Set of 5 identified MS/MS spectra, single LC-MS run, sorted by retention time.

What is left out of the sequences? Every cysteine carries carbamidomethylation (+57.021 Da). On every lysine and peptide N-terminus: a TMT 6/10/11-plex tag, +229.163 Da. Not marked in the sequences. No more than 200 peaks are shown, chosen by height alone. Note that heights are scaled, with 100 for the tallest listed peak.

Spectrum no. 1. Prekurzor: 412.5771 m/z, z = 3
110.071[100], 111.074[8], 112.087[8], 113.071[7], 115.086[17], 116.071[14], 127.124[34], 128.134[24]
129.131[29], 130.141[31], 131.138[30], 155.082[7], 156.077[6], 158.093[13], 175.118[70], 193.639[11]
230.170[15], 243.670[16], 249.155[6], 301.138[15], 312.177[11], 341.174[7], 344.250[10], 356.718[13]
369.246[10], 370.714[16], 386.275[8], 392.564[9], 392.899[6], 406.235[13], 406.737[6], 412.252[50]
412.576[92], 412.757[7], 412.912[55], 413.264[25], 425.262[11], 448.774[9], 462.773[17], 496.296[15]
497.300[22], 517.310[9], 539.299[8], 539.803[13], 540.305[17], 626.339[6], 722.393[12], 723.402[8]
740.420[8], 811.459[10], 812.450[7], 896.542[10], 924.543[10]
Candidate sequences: {"RQPEAIHR": 0.99}
Modified residues: only the fixed ones; Error: -0.2 ppm; Explained intensity: 71%; Species: Gallus gallus; Order not fixed by the main ion series: P3-E4
Annotated peaks: 110.071 [imm. H], 412.576 [prec³⁺], 175.118 [y1], 412.912 [prec³⁺ iso1], 127.124 [reporter], 130.141 [reporter], 131.138 [reporter], 129.131 [reporter], 128.134 [reporter], 497.300 [b2-NH3], 462.773 [b6²⁺], 370.714 [b4²⁺], 230.170 [cleaved tag], 496.296 [y4], 158.093 [y1-NH3], 406.235 [b5²⁺], 722.393 [y6], 312.177 [y2], 193.639 [b1²⁺], 425.262 [y3], 924.543 [b6], 896.542 [a6], 811.459 [b5], 112.087 [imm. R-NH3], 111.074 [imm. H iso1], 740.420 [b4], 723.402 [y6 iso1], 386.275 [b1], 249.155 [b2-NH3²⁺], 406.737 [b5²⁺ iso1]

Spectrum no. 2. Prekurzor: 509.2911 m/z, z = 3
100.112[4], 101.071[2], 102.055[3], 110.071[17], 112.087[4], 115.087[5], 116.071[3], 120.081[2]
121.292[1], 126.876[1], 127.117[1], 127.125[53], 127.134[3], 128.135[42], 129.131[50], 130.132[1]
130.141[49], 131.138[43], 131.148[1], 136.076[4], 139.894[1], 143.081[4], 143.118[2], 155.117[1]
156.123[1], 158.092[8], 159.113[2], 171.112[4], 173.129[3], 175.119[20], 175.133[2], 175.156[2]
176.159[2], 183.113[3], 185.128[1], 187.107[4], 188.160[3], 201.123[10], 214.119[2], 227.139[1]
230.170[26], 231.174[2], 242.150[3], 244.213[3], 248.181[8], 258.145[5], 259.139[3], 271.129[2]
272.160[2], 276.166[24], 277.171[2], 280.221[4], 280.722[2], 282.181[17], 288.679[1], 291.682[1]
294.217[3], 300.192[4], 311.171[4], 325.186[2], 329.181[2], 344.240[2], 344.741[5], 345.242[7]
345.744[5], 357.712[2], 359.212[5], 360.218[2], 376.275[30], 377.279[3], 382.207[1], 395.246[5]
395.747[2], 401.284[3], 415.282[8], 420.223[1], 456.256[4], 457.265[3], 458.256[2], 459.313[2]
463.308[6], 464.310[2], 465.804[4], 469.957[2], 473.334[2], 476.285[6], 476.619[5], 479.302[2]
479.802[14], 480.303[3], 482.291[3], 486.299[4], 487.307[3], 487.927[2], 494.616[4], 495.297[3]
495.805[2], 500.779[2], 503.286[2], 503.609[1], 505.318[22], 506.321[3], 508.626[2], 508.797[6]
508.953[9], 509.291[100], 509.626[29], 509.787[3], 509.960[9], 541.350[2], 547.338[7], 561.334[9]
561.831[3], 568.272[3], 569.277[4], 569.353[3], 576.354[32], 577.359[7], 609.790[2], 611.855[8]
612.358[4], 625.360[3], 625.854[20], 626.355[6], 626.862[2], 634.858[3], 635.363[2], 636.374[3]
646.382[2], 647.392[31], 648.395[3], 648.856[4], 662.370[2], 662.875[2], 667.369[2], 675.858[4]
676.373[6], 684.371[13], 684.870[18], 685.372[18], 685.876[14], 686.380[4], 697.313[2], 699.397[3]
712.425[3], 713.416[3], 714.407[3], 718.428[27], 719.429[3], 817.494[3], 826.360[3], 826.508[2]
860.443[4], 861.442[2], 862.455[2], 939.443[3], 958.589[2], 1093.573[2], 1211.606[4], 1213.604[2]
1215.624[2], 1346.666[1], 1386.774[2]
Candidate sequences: {"KLEEYETR": 0.99}
Modified residues: only the fixed ones; Error: -2.5 ppm; Explained intensity: 49%; Species: Gallus gallus; Order not fixed by the main ion series: none
Annotated peaks: 509.291 [prec³⁺], 127.125 [reporter], 129.131 [reporter], 130.141 [reporter], 131.138 [reporter], 128.135 [reporter], 509.626 [prec³⁺ iso1], 230.170 [cleaved tag], 276.166 [y2], 175.119 [y1], 625.854 [b6²⁺], 479.802 [b4²⁺], 561.334 [b5²⁺], 509.960 [prec³⁺ iso2], 415.282 [b3²⁺], 158.092 [y1-NH3], 626.355 [b6²⁺ iso1], 676.373 [b7²⁺], 136.076 [imm. Y], 112.087 [imm. R-NH3], 939.443 [y7], 568.272 [y4], 102.055 [imm. E], 480.303 [b4²⁺ iso1], 127.134 [reporter], 294.217 [b1²⁺], 561.831 [b5²⁺ iso1], 259.139 [y2-NH3], 826.360 [y6], 231.174 [cleaved tag iso1], 626.862 [b6²⁺ iso2], 667.369 [b7-H2O²⁺], 503.286 [prec-H2O³⁺], 697.313 [y5], 958.589 [b4], 277.171 [y2 iso1], 131.148 [reporter], 130.132 [reporter]

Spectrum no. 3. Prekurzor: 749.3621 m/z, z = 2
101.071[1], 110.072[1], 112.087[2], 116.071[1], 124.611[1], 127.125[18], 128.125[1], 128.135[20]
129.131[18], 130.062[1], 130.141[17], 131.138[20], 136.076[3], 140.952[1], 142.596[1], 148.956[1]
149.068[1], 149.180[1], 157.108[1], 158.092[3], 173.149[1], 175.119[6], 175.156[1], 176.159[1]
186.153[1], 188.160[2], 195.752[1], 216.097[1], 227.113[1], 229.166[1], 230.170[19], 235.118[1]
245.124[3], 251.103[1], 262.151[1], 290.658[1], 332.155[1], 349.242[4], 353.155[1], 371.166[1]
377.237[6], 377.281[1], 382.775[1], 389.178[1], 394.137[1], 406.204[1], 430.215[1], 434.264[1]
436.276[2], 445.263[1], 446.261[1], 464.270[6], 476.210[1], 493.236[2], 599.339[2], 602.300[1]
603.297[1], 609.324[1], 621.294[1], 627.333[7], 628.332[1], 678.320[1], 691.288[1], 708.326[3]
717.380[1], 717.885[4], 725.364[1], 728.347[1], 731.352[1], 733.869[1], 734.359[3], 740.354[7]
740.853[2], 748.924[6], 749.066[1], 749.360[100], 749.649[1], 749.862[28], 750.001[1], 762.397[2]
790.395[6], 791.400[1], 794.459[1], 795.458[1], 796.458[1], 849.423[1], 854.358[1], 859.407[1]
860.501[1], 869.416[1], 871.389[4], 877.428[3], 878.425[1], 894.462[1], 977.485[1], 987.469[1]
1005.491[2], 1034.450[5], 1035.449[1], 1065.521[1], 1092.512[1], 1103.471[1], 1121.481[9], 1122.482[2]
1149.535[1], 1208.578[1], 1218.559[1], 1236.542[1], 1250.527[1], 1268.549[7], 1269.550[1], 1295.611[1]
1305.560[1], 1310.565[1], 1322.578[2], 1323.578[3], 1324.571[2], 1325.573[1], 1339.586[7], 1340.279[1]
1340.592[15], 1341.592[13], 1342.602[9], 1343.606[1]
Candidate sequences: {"FSYYSQSGSSR": 0.99}
Modified residues: only the fixed ones; Error: -0.1 ppm; Explained intensity: 76%; Order not fixed by the main ion series: none
Annotated peaks: 749.360 [prec²⁺], 749.862 [prec²⁺ iso1], 128.135 [reporter], 131.138 [reporter], 230.170 [cleaved tag], 127.125 [reporter], 129.131 [reporter], 130.141 [reporter], 1121.481 [y10], 740.354 [prec-H2O²⁺], 627.333 [b3], 175.119 [y1], 790.395 [b4], 377.237 [b1], 464.270 [b2], 1034.450 [y9], 349.242 [a1], 871.389 [y8], 708.326 [y7], 877.428 [b5], 245.124 [y2-NH3], 158.092 [y1-NH3], 136.076 [imm. Y], 740.853 [prec-H2O²⁺ iso1], 1005.491 [b6], 112.087 [imm. R-NH3], 599.339 [a3], 493.236 [y5], 436.276 [a2], 1122.482 [y10 iso1], 762.397 [a4], 621.294 [y6], 1092.512 [b7], 406.204 [y4], 476.210 [y5-NH3], 332.155 [y3-NH3], 791.400 [b4 iso1], 389.178 [y4-NH3], 1149.535 [b8], 262.151 [y2], 628.332 [b3 iso1], 977.485 [a6], 1103.471 [y10-H2O], 101.071 [imm. Q], 1035.449 [y9 iso1], 216.097 [SQ internal], 987.469 [b6-H2O], 251.103 [SY internal], 609.324 [b3-H2O], 446.261 [b2-H2O], 1218.559 [b9-H2O], 878.425 [b5 iso1], 854.358 [y8-NH3], 157.108 [y1-H2O], 128.125 [reporter]

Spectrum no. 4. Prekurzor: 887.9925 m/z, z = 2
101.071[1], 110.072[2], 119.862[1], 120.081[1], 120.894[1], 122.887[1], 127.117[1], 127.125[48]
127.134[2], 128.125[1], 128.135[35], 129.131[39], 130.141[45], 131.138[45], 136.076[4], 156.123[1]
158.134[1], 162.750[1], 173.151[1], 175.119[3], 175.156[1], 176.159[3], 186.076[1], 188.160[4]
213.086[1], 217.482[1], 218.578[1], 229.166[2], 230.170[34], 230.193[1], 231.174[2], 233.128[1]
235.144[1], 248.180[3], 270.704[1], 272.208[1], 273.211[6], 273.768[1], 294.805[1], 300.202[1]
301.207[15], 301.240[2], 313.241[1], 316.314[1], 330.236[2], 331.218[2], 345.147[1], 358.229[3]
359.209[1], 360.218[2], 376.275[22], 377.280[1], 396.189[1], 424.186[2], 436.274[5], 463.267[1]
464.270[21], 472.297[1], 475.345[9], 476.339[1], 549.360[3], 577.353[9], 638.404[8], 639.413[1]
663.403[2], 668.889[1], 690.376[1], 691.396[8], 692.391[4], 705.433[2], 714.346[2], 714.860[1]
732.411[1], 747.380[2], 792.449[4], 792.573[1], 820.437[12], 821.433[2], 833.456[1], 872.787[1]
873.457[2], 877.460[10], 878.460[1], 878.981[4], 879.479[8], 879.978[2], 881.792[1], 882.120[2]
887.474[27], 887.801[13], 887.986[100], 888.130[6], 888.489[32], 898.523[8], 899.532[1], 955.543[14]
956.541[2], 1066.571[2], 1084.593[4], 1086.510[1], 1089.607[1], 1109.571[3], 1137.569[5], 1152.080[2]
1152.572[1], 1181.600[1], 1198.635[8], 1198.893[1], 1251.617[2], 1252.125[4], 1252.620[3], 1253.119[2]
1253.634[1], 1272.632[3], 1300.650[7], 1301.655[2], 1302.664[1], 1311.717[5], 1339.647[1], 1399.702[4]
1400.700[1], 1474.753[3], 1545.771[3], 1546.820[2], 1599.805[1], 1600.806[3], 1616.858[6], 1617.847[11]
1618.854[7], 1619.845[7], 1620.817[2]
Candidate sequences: {"AYLNEGPYYVK": 0.99}
Modified residues: only the fixed ones; Error: -0.2 ppm; Explained intensity: 76%; Order not fixed by the main ion series: P7-Y8
Annotated peaks: 887.986 [prec²⁺], 127.125 [reporter], 130.141 [reporter], 131.138 [reporter], 129.131 [reporter], 128.135 [reporter], 230.170 [cleaved tag], 888.489 [prec²⁺ iso1], 376.275 [y1], 464.270 [b2], 301.207 [b1], 955.543 [y6], 820.437 [b5], 877.460 [b6], 577.353 [b3], 475.345 [y2], 638.404 [y3], 691.396 [b4], 879.479 [prec-NH3²⁺], 898.523 [y5], 1198.635 [y8], 1300.650 [b9], 273.211 [a1], 1137.569 [b8], 436.274 [a2], 1311.717 [y9], 1084.593 [y7], 792.449 [a5], 1399.702 [b10], 878.981 [prec-H2O²⁺], 136.076 [imm. Y], 549.360 [a3], 1474.753 [y10], 879.978 [prec-NH3²⁺ iso1], 231.174 [cleaved tag iso1], 1066.571 [y7-H2O], 956.541 [y6 iso1], 1301.655 [b9 iso1], 127.134 [reporter], 424.186 [PYY internal], 663.403 [a4], 128.125 [reporter], 1400.700 [b10 iso1], 899.532 [y5 iso1], 1181.600 [y8-NH3], 1302.664 [b9 iso2], 377.280 [y1 iso1], 878.460 [b6 iso1], 639.413 [y3 iso1]

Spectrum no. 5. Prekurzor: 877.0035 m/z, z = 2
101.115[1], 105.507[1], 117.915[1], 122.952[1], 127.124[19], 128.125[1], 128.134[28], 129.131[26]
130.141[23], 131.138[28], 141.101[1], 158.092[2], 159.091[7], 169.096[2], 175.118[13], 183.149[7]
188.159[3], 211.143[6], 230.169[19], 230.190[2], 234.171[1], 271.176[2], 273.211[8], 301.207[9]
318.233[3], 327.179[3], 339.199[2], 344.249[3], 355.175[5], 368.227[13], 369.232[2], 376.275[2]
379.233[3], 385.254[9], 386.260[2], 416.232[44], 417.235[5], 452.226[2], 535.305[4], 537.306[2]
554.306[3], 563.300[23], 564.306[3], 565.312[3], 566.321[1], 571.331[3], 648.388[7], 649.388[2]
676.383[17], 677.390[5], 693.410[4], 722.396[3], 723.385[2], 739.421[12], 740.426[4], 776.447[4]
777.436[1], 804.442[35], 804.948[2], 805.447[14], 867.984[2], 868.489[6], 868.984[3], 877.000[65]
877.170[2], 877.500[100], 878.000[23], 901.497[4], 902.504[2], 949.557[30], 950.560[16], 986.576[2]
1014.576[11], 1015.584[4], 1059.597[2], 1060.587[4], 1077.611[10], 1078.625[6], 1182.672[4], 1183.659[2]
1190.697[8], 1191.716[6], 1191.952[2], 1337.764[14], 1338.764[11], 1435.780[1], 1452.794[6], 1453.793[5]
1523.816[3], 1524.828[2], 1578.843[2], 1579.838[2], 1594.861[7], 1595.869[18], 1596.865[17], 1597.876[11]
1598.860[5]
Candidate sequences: {"ADFLQPLPAWPIR": 0.99}
Modified residues: only the fixed ones; Error: -0.1 ppm; Explained intensity: 86%; Species: Gallus gallus; Order not fixed by the main ion series: P8-A9, P11-I12
Annotated peaks: 877.500 [prec²⁺ iso1], 877.000 [prec²⁺], 416.232 [b2], 804.442 [b5], 949.557 [y8], 131.138 [reporter], 128.134 [reporter], 129.131 [reporter], 130.141 [reporter], 878.000 [prec²⁺ iso2], 563.300 [b3], 230.169 [cleaved tag], 127.124 [reporter], 676.383 [b4], 950.560 [y8 iso1], 1337.764 [y11], 805.447 [b5 iso1], 175.118 [y1], 368.227 [y3-NH3], 739.421 [y6], 1338.764 [y11 iso1], 1014.576 [b7], 1077.611 [y9], 301.207 [b1], 385.254 [y3], 273.211 [a1], 1190.697 [y10], 183.149 [PL-CO internal], 159.091 [imm. W], 648.388 [a4], 1452.794 [y12], 868.489 [prec-NH3²⁺], 211.143 [PL internal], 677.390 [b4 iso1], 355.175 [PAW internal], 417.235 [b2 iso1], 1453.793 [y12 iso1], 776.447 [a5], 1015.584 [b7 iso1], 535.305 [a3], 1182.672 [b9], 740.426 [y6 iso1], 901.497 [b6], 1060.587 [y9-NH3], 564.306 [b3 iso1], 565.312 [PLPAW internal], 722.396 [y6-NH3], 554.306 [y4-NH3], 571.331 [y4], 379.233 [PLPA internal], 868.984 [prec-NH3²⁺ iso1], 369.232 [y3-NH3 iso1], 986.576 [a7], 169.096 [PA internal], 452.226 [PAWP internal], 339.199 [LQP internal], 271.176 [y2-NH3], 386.260 [y3 iso1], 649.388 [a4 iso1], 158.092 [y1-NH3], 902.504 [b6 iso1], 566.321 [PLPAW internal iso1], 141.101 [PA-CO internal], 128.125 [reporter]

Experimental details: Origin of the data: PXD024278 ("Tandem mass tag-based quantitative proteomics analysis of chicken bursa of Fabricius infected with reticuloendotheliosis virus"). The specimen is from Gallus gallus. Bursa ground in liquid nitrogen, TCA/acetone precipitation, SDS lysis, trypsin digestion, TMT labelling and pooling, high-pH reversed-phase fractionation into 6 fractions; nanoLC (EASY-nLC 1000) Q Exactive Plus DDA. Conditions of this sample: strain: specific-pathogen-free chicken; material: bursa of Fabricius; fraction: 5. The digestion used trypsin. Instrument and fragmentation method: Q Exactive Plus, HCD.